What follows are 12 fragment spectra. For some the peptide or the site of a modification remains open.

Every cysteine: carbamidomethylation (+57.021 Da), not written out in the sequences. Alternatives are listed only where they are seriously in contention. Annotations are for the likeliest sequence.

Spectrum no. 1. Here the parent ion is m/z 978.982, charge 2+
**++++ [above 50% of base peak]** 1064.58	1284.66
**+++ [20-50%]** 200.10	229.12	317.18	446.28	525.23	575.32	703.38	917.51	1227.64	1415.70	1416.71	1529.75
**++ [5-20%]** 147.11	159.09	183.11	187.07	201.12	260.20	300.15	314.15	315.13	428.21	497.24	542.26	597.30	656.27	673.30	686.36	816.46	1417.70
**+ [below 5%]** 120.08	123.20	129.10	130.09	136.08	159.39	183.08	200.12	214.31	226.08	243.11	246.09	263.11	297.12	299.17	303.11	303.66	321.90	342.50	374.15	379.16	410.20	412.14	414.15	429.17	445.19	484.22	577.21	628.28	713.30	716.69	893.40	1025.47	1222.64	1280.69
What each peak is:
m/z 1284.66: y10
m/z 1064.58: y8
m/z 229.12: b2
m/z 917.51: y7
m/z 525.23: b5-NH3
m/z 1529.75: y12
m/z 446.28: y3
m/z 1416.71: y11 iso1
m/z 703.38: y5
m/z 575.32: y4
m/z 200.10: int. AQ
m/z 1415.70: y11
m/z 1227.64: y9
m/z 300.15: b3
m/z 147.11: y1
m/z 816.46: y6
m/z 673.30: b6
m/z 260.20: y2
m/z 315.13: int. DAQ
m/z 314.15: int. AQN
m/z 428.21: b4
m/z 187.07: int. DA
m/z 656.27: b6-NH3
m/z 159.09: W immonium
m/z 201.12: a2
m/z 542.26: b5
m/z 686.36: y5-NH3
m/z 713.30: b7-NH3
m/z 243.11: int. QN
m/z 246.09: int. NM
m/z 303.11: int. NMG
m/z 429.17: int. DAQN
m/z 120.08: F immonium
m/z 130.09: y1-NH3
m/z 445.19: int. AQNM
m/z 129.10: y1-H2O
m/z 374.15: int. QNM
m/z 410.20: b4-H2O
m/z 136.08: Y immonium
What it could be: {"LDAQNMGYFTLQEWLK": 0.99}

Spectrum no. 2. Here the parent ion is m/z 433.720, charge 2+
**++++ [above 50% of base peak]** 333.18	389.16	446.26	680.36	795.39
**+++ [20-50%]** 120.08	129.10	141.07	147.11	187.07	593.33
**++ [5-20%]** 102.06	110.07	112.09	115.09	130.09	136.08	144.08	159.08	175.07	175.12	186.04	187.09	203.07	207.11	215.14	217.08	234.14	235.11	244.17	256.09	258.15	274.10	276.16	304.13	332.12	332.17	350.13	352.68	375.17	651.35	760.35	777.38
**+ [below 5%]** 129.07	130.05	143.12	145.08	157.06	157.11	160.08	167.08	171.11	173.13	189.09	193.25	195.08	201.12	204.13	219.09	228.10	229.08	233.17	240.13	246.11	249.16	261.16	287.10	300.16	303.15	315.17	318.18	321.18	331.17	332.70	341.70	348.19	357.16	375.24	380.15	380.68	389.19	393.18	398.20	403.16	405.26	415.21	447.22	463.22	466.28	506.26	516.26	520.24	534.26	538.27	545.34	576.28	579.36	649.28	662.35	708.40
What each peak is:
m/z 795.39: y7
m/z 680.36: y6
m/z 333.18: y3
m/z 446.26: y4
m/z 593.33: y5
m/z 187.07: b2
m/z 147.11: y1
m/z 129.10: y1-H2O
m/z 120.08: F immonium
m/z 159.08: a2
m/z 130.09: y1-NH3
m/z 777.38: y7-H2O
m/z 207.11: int. SF-CO
m/z 332.12: int. N[+0.9840]SF-H2O
m/z 276.16: y2
m/z 258.15: y2-H2O
m/z 175.07: int. N[+0.9840]S-CO
m/z 274.10: b3
m/z 256.09: b3-H2O
m/z 203.07: int. N[+0.9840]S
m/z 332.17: y6-NH3++
m/z 235.11: int. SF
m/z 350.13: int. N[+0.9840]SF
m/z 102.06: E immonium
m/z 261.16: int. FL
m/z 389.19: y7-H2O++
m/z 233.17: int. FL-CO
m/z 300.16: int. LGE
m/z 246.11: a3
m/z 171.11: int. LG
m/z 447.22: int. FLGE
m/z 662.35: y6-H2O
m/z 348.19: int. SFL
m/z 318.18: int. FLG
m/z 315.17: y3-H2O
m/z 143.12: int. LG-CO
m/z 403.16: b4-H2O
m/z 506.26: a5
m/z 534.26: b5
m/z 398.20: y7++
m/z 463.22: int. N[+0.9840]SFL
What it could be: {"AN[+0.9840]SFLGEK": 0.90}

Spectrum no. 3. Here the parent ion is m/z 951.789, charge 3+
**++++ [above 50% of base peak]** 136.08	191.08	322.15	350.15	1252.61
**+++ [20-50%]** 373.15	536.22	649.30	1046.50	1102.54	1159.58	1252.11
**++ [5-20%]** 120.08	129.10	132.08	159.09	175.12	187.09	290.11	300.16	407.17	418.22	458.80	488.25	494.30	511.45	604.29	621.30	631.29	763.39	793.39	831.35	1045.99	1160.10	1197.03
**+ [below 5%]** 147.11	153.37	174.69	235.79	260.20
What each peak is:
m/z 350.15: b2
m/z 322.15: a2
m/z 1252.61: y21++ iso1
m/z 136.08: Y immonium
m/z 536.22: b4
m/z 1046.50: y17++ iso1
m/z 1252.11: y21++
m/z 1102.54: y18++
m/z 649.30: b5
m/z 373.15: int. WGE
m/z 1045.99: y17++
m/z 621.30: a5
m/z 159.09: W immonium
m/z 494.30: y4
m/z 300.16: int. GEI
m/z 407.17: b3
m/z 120.08: F immonium
m/z 631.29: b5-H2O
m/z 129.10: y1-H2O
m/z 260.20: y2
m/z 147.11: y1
What it could be: {"YWGEIISQQYNFDRDNTEVAYLK via the M+1 peak": 0.90}

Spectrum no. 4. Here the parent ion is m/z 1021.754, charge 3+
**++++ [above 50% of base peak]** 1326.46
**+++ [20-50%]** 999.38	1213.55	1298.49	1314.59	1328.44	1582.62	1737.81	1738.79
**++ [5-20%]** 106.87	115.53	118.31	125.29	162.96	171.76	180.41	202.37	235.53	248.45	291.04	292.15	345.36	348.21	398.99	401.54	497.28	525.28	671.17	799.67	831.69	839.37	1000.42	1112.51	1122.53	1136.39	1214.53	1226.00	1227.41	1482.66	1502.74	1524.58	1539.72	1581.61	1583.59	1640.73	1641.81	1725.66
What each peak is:
m/z 1326.46: b11
m/z 999.38: y8
m/z 1737.81: y16
m/z 1213.55: y10
m/z 1298.49: a11
m/z 1314.59: y11
m/z 1227.41: b10
m/z 1482.66: y13
m/z 1112.51: y9
m/z 839.37: y7
m/z 1640.73: y15
m/z 1581.61: b14
m/z 1524.58: b13
m/z 1539.72: y14
What it could be: {"[+42.0106]-MDCCASRGCSVPTGPATTICSSDKSCR": 0.90}

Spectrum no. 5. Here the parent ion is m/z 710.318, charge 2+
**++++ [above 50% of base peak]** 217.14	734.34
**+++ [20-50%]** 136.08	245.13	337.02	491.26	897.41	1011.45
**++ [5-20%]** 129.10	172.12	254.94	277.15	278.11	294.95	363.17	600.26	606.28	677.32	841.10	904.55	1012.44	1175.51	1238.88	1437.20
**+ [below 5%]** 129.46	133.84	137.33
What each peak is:
m/z 734.34: y7
m/z 217.14: a2
m/z 245.13: b2
m/z 897.41: y8
m/z 136.08: Y immonium
m/z 491.26: y4
m/z 1175.51: y10
m/z 606.28: y5
m/z 677.32: y6
m/z 1012.44: y9
What it could be: {"MLYN[+0.9840]YGADTNTR": 0.70, "MLYNYGADTNTR via the M+1 peak": 0.20}
Deamidation and a 13C precursor both add about 1 Da.

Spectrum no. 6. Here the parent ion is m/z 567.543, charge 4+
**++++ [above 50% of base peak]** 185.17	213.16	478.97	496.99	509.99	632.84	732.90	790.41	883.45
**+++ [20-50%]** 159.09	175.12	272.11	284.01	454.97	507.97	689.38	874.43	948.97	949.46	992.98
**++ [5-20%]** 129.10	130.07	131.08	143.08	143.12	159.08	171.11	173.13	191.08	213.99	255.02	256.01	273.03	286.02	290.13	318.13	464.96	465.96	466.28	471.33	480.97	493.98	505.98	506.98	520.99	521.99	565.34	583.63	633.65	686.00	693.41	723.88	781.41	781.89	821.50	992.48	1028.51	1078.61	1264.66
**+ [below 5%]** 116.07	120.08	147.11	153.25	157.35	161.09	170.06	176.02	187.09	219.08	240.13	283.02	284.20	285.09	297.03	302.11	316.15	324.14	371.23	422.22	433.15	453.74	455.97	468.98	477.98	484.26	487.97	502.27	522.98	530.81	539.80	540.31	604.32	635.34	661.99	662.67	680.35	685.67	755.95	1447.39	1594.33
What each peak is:
m/z 185.17: a2
m/z 632.84: y10++
m/z 790.41: y13++
m/z 883.45: y14++
m/z 732.90: y12++
m/z 213.16: b2
m/z 159.09: W immonium
m/z 689.38: y11++
m/z 992.98: y16++ iso1
m/z 948.97: y15++
m/z 175.12: y1
m/z 874.43: y14-H2O++
m/z 693.41: y5
m/z 992.48: y16++
m/z 821.50: y6
m/z 466.28: y3
m/z 781.89: y13-NH3++
m/z 143.12: int. VA-CO
m/z 781.41: y13-H2O++
m/z 191.08: int. SM-CO
m/z 318.13: int. MW
m/z 159.08: int. AS
m/z 290.13: int. MW-CO
m/z 1264.66: y10
m/z 131.08: int. AS-CO
m/z 565.34: y4
m/z 1078.61: y8
m/z 723.88: y12-H2O++
m/z 171.11: int. VA
m/z 284.20: b3
m/z 661.99: y16+++
m/z 604.32: y9++
m/z 502.27: b5
m/z 530.81: y8-H2O++
m/z 302.11: int. WD
m/z 540.31: y8++ iso1
m/z 539.80: y8++
m/z 422.22: y10+++
m/z 219.08: int. SM
m/z 484.26: b5-H2O
m/z 433.15: int. MWD
m/z 685.67: y17+++
m/z 371.23: b4
What it could be: {"IVASMWDSLGEEQKQVYKR": 0.99}

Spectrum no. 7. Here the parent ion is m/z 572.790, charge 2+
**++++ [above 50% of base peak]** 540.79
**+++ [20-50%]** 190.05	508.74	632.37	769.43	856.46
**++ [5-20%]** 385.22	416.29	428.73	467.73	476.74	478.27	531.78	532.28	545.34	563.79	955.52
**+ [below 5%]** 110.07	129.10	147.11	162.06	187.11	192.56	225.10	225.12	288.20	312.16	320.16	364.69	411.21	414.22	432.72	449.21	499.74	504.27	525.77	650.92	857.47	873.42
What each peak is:
m/z 540.79: prec-CH4SO++
m/z 190.05: b1
m/z 856.46: y7
m/z 769.43: y6
m/z 632.37: y5
m/z 428.73: y7++
m/z 478.27: y8++
m/z 563.79: prec-H2O++
m/z 955.52: y8
m/z 385.22: y6++
m/z 416.29: y3
m/z 545.34: y4
m/z 499.74: b8++
m/z 225.10: int. SH
m/z 110.07: H immonium
m/z 225.12: b2-CH4SO
m/z 312.16: b3-CH4SO
m/z 129.10: y1-H2O
m/z 449.21: b4-CH4SO
m/z 162.06: a1
m/z 187.11: int. VS
m/z 147.11: y1
What it could be: {"[+42.0106]-M[+15.9949]VSHSELRK": 0.99}

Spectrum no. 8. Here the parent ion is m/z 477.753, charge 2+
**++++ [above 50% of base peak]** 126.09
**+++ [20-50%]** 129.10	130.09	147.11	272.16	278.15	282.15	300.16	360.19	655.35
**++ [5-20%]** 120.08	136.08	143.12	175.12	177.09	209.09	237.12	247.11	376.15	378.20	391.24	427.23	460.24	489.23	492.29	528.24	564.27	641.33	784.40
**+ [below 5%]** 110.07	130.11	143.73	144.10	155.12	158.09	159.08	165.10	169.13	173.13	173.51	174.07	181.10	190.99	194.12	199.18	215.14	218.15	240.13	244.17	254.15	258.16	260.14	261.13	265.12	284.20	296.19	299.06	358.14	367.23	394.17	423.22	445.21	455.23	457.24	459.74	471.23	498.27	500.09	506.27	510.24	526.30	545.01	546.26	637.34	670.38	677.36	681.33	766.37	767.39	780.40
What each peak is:
m/z 147.11: y1
m/z 655.35: y5
m/z 278.15: y2
m/z 129.10: y1-H2O
m/z 282.15: b2-H2O
m/z 272.16: a2
m/z 130.09: y1-NH3
m/z 360.19: int. YTL-H2O
m/z 300.16: b2
m/z 492.29: y4
m/z 784.40: y6
m/z 391.24: y3
m/z 136.08: Y immonium
m/z 237.12: int. YT-CO
m/z 247.11: int. YT-H2O
m/z 143.12: a1
m/z 378.20: int. YTL
m/z 564.27: b4
m/z 546.26: b4-H2O
m/z 260.14: y2-H2O
m/z 265.12: int. YT
m/z 637.34: y5-H2O
m/z 215.14: int. TL
m/z 677.36: b5
m/z 445.21: b3-H2O
m/z 261.13: y2-NH3
m/z 130.11: y1-H2O iso1
What it could be: {"[+42.0106]-KEYTLMK": 0.99}

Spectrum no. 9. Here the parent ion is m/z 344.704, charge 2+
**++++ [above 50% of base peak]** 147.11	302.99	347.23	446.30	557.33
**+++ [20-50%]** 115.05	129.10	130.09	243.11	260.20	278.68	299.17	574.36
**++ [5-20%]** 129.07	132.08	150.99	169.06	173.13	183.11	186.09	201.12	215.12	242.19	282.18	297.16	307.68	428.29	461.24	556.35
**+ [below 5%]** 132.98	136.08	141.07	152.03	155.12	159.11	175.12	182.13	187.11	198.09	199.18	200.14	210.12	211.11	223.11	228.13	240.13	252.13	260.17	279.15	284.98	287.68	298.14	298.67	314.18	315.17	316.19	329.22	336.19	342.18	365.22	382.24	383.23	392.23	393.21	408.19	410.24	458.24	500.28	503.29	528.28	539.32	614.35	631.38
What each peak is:
m/z 446.30: y4
m/z 347.23: y3
m/z 557.33: y5-NH3
m/z 147.11: y1
m/z 115.05: b2
m/z 278.68: y5-H2O++
m/z 260.20: y2
m/z 130.09: y1-NH3
m/z 243.11: b3
m/z 129.10: y1-H2O
m/z 574.36: y5
m/z 186.09: int. GQ
m/z 307.68: y6-NH3++
m/z 183.11: int. SL-H2O
m/z 297.16: int. QVS-H2O
m/z 173.13: int. SL-CO
m/z 556.35: y5-H2O
m/z 201.12: int. SL
m/z 215.12: a3
m/z 242.19: y2-H2O
m/z 287.68: y5++
m/z 200.14: int. QV-CO
m/z 187.11: int. VS
m/z 614.35: y6-NH3
m/z 631.38: y6
m/z 228.13: int. QV
m/z 314.18: a4
m/z 342.18: b4
m/z 159.11: int. VS-CO
m/z 316.19: y6++
m/z 329.22: y3-H2O
m/z 315.17: int. QVS
m/z 336.19: prec-NH3++
What it could be: {"GGQVSLK": 0.99}

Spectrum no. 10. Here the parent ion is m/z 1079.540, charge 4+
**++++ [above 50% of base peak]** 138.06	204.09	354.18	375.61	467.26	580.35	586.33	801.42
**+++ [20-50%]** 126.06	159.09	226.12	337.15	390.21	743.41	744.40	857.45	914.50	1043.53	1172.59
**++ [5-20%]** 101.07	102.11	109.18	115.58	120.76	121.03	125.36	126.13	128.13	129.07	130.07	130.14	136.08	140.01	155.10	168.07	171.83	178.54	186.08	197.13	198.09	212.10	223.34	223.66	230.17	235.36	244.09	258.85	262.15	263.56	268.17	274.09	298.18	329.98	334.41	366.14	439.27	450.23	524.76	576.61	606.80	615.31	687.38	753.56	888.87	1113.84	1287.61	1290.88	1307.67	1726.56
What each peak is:
m/z 586.33: y5
m/z 801.42: y8
m/z 744.40: y7
m/z 159.09: W immonium
m/z 1043.53: y10
m/z 914.50: y9
m/z 390.21: y3
m/z 1172.59: y11
m/z 262.15: y2
m/z 1287.61: y12
m/z 687.38: y6
m/z 136.08: Y immonium
m/z 101.07: Q immonium
m/z 298.18: int. TPV
What it could be: {"[+42.0106]-QGQIIYNWQGAQSTQDEVAASAILTAQLDEELGGTPVQSR": 0.90}

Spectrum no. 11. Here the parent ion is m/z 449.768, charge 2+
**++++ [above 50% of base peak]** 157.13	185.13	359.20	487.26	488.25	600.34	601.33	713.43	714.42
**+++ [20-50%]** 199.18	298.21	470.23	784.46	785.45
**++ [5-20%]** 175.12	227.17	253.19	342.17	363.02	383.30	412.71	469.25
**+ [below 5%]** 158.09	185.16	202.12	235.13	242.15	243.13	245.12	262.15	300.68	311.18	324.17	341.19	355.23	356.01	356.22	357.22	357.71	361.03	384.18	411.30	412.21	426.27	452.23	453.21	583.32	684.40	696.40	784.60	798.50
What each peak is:
m/z 359.20: y3
m/z 185.13: b2
m/z 600.34: y5
m/z 157.13: a2
m/z 713.43: y6
m/z 487.26: y4
m/z 298.21: b3
m/z 199.18: int. LI-CO
m/z 784.46: y7
m/z 470.23: y4-NH3
m/z 227.17: int. LI
m/z 342.17: y3-NH3
m/z 175.12: y1
m/z 469.25: y4-H2O
m/z 383.30: a4
m/z 235.13: y4-H2O++
m/z 242.15: int. IQ
m/z 341.19: y3-H2O
m/z 262.15: y2
m/z 583.32: y5-NH3
m/z 696.40: y6-NH3
m/z 411.30: b4
m/z 355.23: int. LIQ
m/z 300.68: y5++
m/z 245.12: y2-NH3
m/z 426.27: int. ALIQ
m/z 357.22: y6++
m/z 158.09: y1-NH3
What it could be: {"LALIQPSR via the M+1 peak": 0.50, "LALIQ[+0.9840]PSR": 0.40}
Deamidation and a 13C precursor both add about 1 Da.

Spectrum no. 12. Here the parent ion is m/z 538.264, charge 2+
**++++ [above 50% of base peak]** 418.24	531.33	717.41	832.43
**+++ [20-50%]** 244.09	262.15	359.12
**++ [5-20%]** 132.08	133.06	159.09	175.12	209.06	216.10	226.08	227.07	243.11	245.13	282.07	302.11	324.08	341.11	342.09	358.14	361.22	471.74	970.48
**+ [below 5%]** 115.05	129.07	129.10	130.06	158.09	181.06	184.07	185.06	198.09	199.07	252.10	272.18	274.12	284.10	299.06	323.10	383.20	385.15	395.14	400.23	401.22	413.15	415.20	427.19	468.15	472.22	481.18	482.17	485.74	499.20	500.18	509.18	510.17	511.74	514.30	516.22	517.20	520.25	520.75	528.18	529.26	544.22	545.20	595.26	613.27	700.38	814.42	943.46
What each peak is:
m/z 418.24: y4
m/z 832.43: y7
m/z 531.33: y5
m/z 717.41: y6
m/z 244.09: b2
m/z 359.12: b3
m/z 262.15: y2
m/z 226.08: b2-H2O
m/z 159.09: W immonium
m/z 175.12: y1
m/z 342.09: b3-NH3
m/z 227.07: b2-NH3
m/z 361.22: y3
m/z 245.13: y2-NH3
m/z 302.11: int. DW
m/z 216.10: a2
m/z 341.11: b3-H2O
m/z 471.74: y8-H2O++
m/z 943.46: y8-NH3
m/z 401.22: y4-NH3
m/z 545.20: b4
m/z 517.20: a4
m/z 814.42: y7-H2O
m/z 274.12: int. DW-CO
m/z 528.18: b4-NH3
m/z 529.26: prec-H2O++
m/z 158.09: y1-NH3
m/z 472.22: int. DWLG
m/z 514.30: y5-NH3
m/z 700.38: y6-NH3
m/z 415.20: int. DWL
m/z 400.23: y4-H2O
What it could be: {"N[+0.9840]QDWLGVSR": 0.55, "NQ[+0.9840]DWLGVSR": 0.45}
The site of the modification is ambiguous.

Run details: Origin (species): Homo sapiens. The digesting enzyme was trypsin. Precursors were fragmented using HCD.